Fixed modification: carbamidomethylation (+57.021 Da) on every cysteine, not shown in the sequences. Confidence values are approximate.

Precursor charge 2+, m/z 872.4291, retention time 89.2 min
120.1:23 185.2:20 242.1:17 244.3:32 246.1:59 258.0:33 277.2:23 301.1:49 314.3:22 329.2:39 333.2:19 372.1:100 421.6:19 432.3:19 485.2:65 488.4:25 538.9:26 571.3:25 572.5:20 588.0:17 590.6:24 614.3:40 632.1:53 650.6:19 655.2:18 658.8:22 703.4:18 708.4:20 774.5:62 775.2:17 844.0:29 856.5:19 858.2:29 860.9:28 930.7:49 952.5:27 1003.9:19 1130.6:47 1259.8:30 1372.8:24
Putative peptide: (+43.01)-AADALEAEGVAATVADAR - probable
Chemical formula: C71H118N22O29
Theoretical neutral mass: 1742.8435 Da
Share of listed intensity explained: 53%
Cleavages seen: 10 of 17
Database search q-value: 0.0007
Order taken from the database: A1-D3, A7-E8, G9-V10, T13-V14, A15-D16, A17-R18
Peak identities:
120.1 23 none
185.2 20 none
242.1 17 none
244.3 32 none
246.1 59 y2
258.0 33 none
277.2 23 none
301.1 49 b3
314.3 22 none
329.2 39 none
333.2 19 none
372.1 100 b4
421.6 19 none
432.3 19 y4
485.2 65 b5
488.4 25 none
538.9 26 none
571.3 25 none
572.5 20 none
588.0 17 none
590.6 24 none
614.3 40 b6
632.1 53 y6
650.6 19 none
655.2 18 none
658.8 22 none
703.4 18 y7
708.4 20 none
774.5 62 y8
775.2 17 none
844.0 29 none
856.5 19 y9-NH3
858.2 29 none
860.9 28 none
930.7 49 y10
952.5 27 b10-H2O
1003.9 19 none
1130.6 47 y12
1259.8 30 y13
1372.8 24 y14

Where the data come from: The sample material stems from Methylorubrum extorquens PA1. Conditions of this sample: strain: PA1; material: bacterial cells. enzyme=trypsin. Instrument = Orbitrap Fusion; fragmentation = HCD. Fragment masses are of low resolution, good to about 0.5 m/z.